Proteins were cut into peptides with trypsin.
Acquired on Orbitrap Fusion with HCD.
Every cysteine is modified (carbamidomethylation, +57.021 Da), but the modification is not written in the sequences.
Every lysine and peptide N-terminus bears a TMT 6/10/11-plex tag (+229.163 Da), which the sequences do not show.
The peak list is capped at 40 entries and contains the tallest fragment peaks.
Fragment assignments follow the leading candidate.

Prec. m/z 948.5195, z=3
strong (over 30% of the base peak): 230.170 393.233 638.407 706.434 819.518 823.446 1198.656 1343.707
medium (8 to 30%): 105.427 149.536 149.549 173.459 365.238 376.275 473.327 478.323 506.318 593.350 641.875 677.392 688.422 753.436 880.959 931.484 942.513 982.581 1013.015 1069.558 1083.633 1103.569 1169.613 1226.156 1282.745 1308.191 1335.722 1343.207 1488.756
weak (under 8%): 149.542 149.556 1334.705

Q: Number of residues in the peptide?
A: A total of 18 residues.

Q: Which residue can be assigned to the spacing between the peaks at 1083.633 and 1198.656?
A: They sit 115.023 apart, and that matches asparagine (N) with deamidation (residue mass 115.027).

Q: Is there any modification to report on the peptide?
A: The answer is yes: deamidation on N8.

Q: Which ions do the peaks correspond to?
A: y1 = 376.275; y3 = 638.407; y4 = 753.436; y7 = 1282.745; y7 2+ = 641.875; y8 2+ = 677.392; y10 2+ = 823.446; y11 2+ = 880.959; y12 2+ = 931.484; y13 2+ = 1013.015; y14 2+ = 1069.558; y16 2+ = 1169.613; y17 2+ = 1226.156; b1 = 393.233; b2 = 506.318; b3 = 593.350; b4 = 706.434; b5 = 819.518; b6 = 982.581; b7 = 1083.633; b8 = 1198.656; b15 2+ = 1103.569; b4-H2O = 688.422; b9-H2O = 1343.707; a1 = 365.238; a2 = 478.323; precursor-H2O 3+ = 942.513; tag ion = 230.170

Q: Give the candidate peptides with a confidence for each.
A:
#1 YISLIYTN[+0.9840]YEAGKDDYVK | 99%

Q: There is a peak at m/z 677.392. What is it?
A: The signal at m/z 677.392 is annotated y8 2+: the last 8 residues (AGKDDYVK), charge 2+.